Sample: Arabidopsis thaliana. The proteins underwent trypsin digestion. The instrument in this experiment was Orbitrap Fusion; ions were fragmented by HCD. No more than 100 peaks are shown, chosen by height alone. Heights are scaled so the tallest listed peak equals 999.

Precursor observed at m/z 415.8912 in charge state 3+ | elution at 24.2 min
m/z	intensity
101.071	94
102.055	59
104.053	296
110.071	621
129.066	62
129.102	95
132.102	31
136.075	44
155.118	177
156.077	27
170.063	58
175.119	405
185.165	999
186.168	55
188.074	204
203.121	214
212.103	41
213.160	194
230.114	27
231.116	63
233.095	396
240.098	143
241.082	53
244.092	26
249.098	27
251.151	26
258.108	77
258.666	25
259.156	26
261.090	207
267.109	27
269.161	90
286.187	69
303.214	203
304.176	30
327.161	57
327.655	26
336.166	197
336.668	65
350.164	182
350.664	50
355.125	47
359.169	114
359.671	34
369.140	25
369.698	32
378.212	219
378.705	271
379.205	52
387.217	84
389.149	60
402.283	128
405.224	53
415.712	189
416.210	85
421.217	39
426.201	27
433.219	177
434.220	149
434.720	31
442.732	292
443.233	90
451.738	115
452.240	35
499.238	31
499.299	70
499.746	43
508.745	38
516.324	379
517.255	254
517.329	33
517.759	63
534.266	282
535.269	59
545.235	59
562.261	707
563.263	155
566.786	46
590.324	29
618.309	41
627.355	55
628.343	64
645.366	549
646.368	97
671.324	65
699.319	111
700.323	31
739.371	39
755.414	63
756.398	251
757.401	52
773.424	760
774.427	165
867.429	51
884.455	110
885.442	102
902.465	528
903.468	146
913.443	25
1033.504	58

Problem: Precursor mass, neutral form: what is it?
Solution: The value is 1244.652 Da, the product of (m/z − 1.00728) and 3.

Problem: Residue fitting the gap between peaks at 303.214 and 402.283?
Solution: The separation is 99.069, consistent with valine (V) at residue mass 99.068.

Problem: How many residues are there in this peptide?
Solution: The peptide is 10 residues long.

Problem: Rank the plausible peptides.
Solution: LVMEQENVKR (confidence 0.99)

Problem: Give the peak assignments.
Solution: imm Q at 101.071, imm E at 102.055, imm M at 104.053, y1 at 175.119, a2 at 185.165, a2 iso1 at 186.168, int VM-28 at 203.121, b2 at 213.160, int EQ-28 at 230.114, int VM at 231.116, int ME-28 at 233.095, int EQ-18 at 240.098, int EN at 244.092, int EQ at 258.108, y4^2+ at 258.666, int ME at 261.090, y2-17 at 286.187, y2 at 303.214, y6-18^2+ at 378.212, y6-17^2+ at 378.705, y6-17^2+ iso1 at 379.205, y6^2+ at 387.217, int MEQ at 389.149, y3 at 402.283, y7-18^2+ at 442.732, y7-18^2+ iso1 at 443.233, y7^2+ at 451.738, y7^2+ iso1 at 452.240, y4-17 at 499.299, y8-17^2+ at 508.745, y4 at 516.324, y8^2+ at 517.255, y4 iso1 at 517.329, y8^2+ iso1 at 517.759, y9^2+ at 566.786, y5-18 at 627.355, y5-17 at 628.343, y5 at 645.366, y5 iso1 at 646.368, y6-18 at 755.414, y6-17 at 756.398, y6-17 iso1 at 757.401, y6 at 773.424, y6 iso1 at 774.427, y7-18 at 884.455, y7-17 at 885.442, y7 at 902.465, y7 iso1 at 903.468, y8 at 1033.504

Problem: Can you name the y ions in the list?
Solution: y1, y2, y3, y4, y5, y6, y7, y8 and y9.

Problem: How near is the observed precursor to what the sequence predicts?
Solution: Calculation gives m/z 415.8922, hence an error of -2.4 ppm.